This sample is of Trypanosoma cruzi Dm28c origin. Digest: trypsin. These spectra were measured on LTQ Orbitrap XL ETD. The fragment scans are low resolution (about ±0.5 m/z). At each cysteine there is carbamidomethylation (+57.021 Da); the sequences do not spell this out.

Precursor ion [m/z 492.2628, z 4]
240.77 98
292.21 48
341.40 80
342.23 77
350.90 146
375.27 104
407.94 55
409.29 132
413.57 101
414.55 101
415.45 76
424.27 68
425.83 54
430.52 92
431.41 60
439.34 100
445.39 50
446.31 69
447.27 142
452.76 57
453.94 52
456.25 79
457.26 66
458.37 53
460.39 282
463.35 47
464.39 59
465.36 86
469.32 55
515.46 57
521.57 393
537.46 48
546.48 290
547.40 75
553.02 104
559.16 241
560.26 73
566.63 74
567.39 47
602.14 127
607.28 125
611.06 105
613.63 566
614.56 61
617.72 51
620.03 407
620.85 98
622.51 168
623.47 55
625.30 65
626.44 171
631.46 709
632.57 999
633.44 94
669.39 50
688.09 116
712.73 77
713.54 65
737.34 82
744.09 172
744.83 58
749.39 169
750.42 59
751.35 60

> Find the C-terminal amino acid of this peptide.
Arginine (R)

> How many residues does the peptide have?
A total of 18 residues.

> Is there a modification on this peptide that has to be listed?
No reportable modification.

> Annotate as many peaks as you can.
409.29 [y3 +PHR] | 240.77 [y4++ +A] | 749.39 [y7 +PGD] | 375.27 [y7++] | 546.48 [y10++ +TIK] | 620.03 [y11++ +F] | 669.39 [y12++ +V] | 521.57 [y14+++ +HS] | 559.16 [y15+++ +L] | 613.63 [y16+++ +Y] | 632.57 [y17+++ +G] | 292.21 [b3 +AGY] | 744.09 [b14++] | 439.34 [y8++ or b12+++] | 750.42 [y7 isotope]

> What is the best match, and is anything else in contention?
AGYLHSVFTIKPGDAPHR (prob. 0.99)

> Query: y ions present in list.
y3, y4, y7, y10, y11, y12, y14, y15, y16 and y17.

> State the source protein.
Putative 60S ribosomal protein L6 (C4B63_246g6, A0A2V2V043), residues 173 to 190 (other genes whose proteins hold it: 6).

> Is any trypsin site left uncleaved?
None present.